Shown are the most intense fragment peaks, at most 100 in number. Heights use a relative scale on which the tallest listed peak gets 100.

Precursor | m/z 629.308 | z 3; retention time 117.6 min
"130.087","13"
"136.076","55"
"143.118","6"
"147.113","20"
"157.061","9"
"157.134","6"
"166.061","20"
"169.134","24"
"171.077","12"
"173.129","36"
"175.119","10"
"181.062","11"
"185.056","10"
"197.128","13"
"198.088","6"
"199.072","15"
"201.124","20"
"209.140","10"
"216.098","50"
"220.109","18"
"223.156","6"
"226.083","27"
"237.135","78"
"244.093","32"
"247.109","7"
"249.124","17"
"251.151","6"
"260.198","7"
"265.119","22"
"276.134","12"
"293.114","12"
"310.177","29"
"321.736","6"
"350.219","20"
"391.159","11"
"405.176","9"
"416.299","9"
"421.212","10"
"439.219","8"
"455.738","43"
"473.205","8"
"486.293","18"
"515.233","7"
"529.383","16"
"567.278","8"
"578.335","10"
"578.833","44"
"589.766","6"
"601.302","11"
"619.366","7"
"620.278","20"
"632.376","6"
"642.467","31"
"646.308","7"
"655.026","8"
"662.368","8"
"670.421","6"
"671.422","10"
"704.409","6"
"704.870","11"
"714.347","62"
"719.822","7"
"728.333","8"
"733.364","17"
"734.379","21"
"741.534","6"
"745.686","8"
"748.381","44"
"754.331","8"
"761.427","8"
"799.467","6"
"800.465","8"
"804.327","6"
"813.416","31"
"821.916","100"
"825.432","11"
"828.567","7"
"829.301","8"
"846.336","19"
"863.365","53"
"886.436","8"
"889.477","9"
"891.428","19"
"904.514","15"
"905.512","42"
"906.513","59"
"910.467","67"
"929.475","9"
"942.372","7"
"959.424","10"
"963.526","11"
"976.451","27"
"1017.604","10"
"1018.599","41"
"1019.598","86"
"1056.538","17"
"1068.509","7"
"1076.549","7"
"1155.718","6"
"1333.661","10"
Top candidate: NEFSGRGDIPVFQEYK (0.99)
Formula: C85H124N22O27; Monoisotopic mass: 1884.9006 Da; Intensity explained: 45%; Cleavages seen: 12 of 15; Source protein: Cytochrome P450 2E1 (Cyp2e1, Q05421); Position in protein: 95-110; Organism: Mus musculus; Residues the ladder does not order: G5-D8
Explained peaks: 821.916 [y14^2] | 910.467 [y7] | 714.347 [y5] | 136.076 [imm Y] | 863.365 [b8] | 216.098 [a2] | 748.381 [y13^2] | 455.738 [y7^2] | 244.093 [b2] | 813.416 [y6] | 310.177 [y2] | 976.451 [b9] | 226.083 [b2-H2O] | 169.134 [internal-PV-CO] | 265.119 [internal-EY-CO] | 147.113 [y1] | 846.336 [b8-NH3] | 197.128 [internal-PV] | 130.087 [y1-NH3] | 293.114 [internal-EY] | 276.134 [internal-FQ] | 601.302 [internal-PVFQE] | 704.870 [y12^2] | 391.159 [b3] | 421.212 [y3-H2O] | 959.424 [b9-NH3] | 405.176 [internal-FQE] | 567.278 [y4] | 439.219 [y3] | 886.436 [y15^2]

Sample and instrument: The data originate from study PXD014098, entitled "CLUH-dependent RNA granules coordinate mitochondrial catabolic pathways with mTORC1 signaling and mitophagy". The sample was taken from Mus musculus. Sample conditions: material: primary hepatocytes; genotype: liver-specific Cluh knockout. The sample was digested using trypsin. Mass spectrometer Q Exactive, fragmentation HCD.